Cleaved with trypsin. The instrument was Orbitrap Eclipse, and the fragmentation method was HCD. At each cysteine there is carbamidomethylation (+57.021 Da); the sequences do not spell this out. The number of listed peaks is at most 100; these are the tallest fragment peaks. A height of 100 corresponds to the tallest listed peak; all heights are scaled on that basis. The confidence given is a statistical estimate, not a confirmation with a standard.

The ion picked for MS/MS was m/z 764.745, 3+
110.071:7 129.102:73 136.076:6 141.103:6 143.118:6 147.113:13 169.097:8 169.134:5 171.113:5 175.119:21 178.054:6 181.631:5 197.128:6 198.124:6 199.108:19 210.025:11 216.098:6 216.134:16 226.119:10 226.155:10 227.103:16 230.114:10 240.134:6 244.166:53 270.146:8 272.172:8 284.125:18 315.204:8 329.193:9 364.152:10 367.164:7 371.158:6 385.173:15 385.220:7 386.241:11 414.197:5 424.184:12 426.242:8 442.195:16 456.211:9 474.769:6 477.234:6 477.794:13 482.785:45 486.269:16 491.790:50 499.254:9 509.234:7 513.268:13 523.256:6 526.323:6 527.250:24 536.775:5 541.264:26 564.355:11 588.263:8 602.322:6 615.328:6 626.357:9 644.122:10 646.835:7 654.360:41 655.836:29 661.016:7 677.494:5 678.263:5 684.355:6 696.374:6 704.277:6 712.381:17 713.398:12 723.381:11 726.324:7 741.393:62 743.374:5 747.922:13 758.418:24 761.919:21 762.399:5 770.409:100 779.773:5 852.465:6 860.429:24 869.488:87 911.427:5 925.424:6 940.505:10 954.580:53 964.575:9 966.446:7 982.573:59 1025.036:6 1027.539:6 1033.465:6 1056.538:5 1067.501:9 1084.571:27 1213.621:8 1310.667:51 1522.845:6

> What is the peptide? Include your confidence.
RVETPASKIPEGSAVPATDAAPK
P(correct): 99%

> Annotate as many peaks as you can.
129.102 y1-H2O | 141.103 int PA-CO | 143.118 int AV-CO | 147.113 y1 | 169.097 int PA | 169.134 int VP-CO | 171.113 int AV | 197.128 int VP | 198.124 int SK-H2O | 199.108 int TP | 216.098 int GSA | 216.134 int SK | 226.155 y2-H2O | 227.103 int PE | 240.134 int AAP | 244.166 y2 | 270.146 int TPA | 284.125 int PEG | 315.204 y3 | 371.158 int PEGS | 385.173 int PATD | 385.220 b3 | 386.241 y4 | 426.242 b8-H2O++ | 442.195 int PEGSA | 456.211 int PATDA | 482.785 b9-H2O++ | 486.269 b4 | 491.790 b9++ | 527.250 int PATDAA | 541.264 int PEGSAV | 602.322 y6 | 646.835 y14-H2O++ | 654.360 b6 | 655.836 y14++ | 712.381 b14++ | 713.398 a7 | 723.381 b7-H2O | 741.393 b7 | 761.919 b15++ | 770.409 y8 | 852.465 b8-NH3 | 869.488 b8 | 940.505 y10 | 954.580 a9 | 982.573 b9 | 1025.036 b21++ | 1027.539 y11 | 1084.571 y12 | 1213.621 y13 | 1310.667 y14

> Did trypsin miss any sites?
2 left uncut: after R1 and K8.

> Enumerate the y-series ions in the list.
y1, y2, y3, y4, y6, y8, y10, y11, y12, y13 and y14.